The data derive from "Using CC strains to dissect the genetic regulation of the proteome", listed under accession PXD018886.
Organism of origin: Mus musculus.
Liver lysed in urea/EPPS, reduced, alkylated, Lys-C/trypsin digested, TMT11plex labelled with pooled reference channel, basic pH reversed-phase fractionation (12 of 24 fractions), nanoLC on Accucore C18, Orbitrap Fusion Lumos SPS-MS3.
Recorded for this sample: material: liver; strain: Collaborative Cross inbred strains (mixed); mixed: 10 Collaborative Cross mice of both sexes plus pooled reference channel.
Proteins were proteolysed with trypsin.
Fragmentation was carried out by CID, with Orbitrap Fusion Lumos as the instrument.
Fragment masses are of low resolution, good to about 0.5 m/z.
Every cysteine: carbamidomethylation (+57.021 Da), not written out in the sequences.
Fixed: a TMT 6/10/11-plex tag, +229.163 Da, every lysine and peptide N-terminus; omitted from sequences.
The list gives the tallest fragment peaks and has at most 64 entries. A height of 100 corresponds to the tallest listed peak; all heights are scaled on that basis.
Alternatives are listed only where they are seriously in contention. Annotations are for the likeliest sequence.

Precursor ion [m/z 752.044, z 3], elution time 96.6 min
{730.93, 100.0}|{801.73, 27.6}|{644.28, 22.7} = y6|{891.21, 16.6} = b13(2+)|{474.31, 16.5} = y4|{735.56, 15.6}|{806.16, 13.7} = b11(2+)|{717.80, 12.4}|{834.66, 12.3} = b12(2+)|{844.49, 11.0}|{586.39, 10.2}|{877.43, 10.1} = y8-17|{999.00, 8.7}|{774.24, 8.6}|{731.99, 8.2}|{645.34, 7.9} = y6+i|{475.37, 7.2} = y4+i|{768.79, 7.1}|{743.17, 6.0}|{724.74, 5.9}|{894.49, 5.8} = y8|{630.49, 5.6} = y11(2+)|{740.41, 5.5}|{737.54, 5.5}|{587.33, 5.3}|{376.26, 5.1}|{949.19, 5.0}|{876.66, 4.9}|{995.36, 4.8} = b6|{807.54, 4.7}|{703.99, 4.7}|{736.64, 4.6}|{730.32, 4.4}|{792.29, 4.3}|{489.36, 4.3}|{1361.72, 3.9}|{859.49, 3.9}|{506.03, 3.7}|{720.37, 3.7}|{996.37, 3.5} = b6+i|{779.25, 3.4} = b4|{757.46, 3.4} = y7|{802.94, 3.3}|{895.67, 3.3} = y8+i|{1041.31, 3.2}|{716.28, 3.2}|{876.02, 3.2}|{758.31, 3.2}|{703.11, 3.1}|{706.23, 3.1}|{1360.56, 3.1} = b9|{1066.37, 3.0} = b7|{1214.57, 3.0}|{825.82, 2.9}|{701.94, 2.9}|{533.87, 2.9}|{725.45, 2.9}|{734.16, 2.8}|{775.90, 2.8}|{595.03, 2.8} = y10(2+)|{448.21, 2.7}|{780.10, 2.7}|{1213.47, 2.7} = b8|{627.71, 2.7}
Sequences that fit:
- EFLCSEAM(+15.99)FHLGIPTTR, 0.99
Calculated mass: 2253.1125 Da
Explained intensity: 30%
Cleavages seen: 9 of 16
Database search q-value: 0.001
Protein match: Protein adenylyltransferase SelO, mitochondrial (Selenoo, Q9DBC0)
Measured neutral mass: 2253.110 Da
Stretches of unproven order: E1-C4, S5-E6, P14-R17